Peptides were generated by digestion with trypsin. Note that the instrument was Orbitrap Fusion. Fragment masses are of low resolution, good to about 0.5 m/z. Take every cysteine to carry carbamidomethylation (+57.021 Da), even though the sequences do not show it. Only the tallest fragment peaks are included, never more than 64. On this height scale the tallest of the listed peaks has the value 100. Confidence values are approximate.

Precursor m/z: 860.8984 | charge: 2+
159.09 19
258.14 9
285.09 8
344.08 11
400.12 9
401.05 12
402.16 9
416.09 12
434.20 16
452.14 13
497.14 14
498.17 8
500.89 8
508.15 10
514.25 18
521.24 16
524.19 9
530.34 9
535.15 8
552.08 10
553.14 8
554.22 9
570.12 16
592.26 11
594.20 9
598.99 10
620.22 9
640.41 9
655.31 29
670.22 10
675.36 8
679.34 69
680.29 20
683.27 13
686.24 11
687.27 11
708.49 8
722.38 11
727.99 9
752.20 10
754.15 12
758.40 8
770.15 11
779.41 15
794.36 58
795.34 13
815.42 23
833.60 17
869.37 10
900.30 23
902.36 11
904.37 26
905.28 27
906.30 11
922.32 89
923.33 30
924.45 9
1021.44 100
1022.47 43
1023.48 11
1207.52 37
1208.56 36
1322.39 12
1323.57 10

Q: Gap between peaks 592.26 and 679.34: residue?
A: Measured gap 87.08 versus residue mass 87.03: a match to serine (S).

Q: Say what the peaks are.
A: 159.09 immonium W; 258.14 y2-H2O; 285.09 b3; 434.20 y4; 497.14 b5-NH3; 514.25 b5; 521.24 y5; 592.26 y6; 679.34 y7; 680.29 y7 iso1; 683.27 b6-NH3; 794.36 y8; 795.34 y8 iso1; 904.37 y9-H2O; 922.32 y9; 923.33 y9 iso1; 1021.44 y10; 1022.47 y10 iso1; 1207.52 y11

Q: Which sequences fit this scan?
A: IGNNDWVQDSASGTTR
Estimated confidence: high, 99%
Other candidates: n/a

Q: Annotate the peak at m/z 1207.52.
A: m/z 1207.52: y11, the last 11 residues (WVQDSASGTTR), charge 1+.